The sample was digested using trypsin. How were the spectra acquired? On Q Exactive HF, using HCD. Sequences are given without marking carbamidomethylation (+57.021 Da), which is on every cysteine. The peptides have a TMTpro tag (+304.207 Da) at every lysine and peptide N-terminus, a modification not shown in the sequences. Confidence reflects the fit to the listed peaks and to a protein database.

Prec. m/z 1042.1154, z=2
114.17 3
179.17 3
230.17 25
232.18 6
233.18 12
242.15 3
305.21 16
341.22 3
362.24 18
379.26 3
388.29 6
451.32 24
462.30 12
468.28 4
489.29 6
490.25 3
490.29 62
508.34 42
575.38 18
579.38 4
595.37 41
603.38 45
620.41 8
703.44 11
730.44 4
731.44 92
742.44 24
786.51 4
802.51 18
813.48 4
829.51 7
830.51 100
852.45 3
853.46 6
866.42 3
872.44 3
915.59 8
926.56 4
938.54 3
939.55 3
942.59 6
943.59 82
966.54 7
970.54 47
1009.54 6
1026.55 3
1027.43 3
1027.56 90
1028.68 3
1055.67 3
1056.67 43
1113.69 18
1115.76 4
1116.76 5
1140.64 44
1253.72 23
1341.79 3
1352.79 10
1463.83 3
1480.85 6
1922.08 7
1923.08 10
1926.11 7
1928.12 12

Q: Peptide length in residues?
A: Number of residues: 14.

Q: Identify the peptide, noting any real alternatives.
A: GQIQVILGPMFSGK (near certain, 99%)

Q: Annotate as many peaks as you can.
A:
* 242.15 = int QI
* 305.21 = cleaved tag
* 341.22 = int IQV
* 362.24 = b1+
* 451.32 = y1+
* 462.30 = a2+
* 490.29 = b2+
* 508.34 = y2+
* 575.38 = a3+
* 595.37 = y3+
* 603.38 = b3+
* 703.44 = a4+
* 731.44 = b4+
* 742.44 = y4+
* 802.51 = a5+
* 813.48 = b5-NH3+
* 830.51 = b5+
* 915.59 = a6+
* 926.56 = b6-NH3+
* 943.59 = b6+
* 970.54 = y6+
* 1009.54 = y7-H2O+
* 1027.56 = y7+
* 1028.68 = a7+
* 1056.67 = b7+
* 1113.69 = b8+
* 1140.64 = y8+
* 1253.72 = y9+
* 1341.79 = b10+
* 1352.79 = y10+
* 1463.83 = y11-NH3+
* 1480.85 = y11+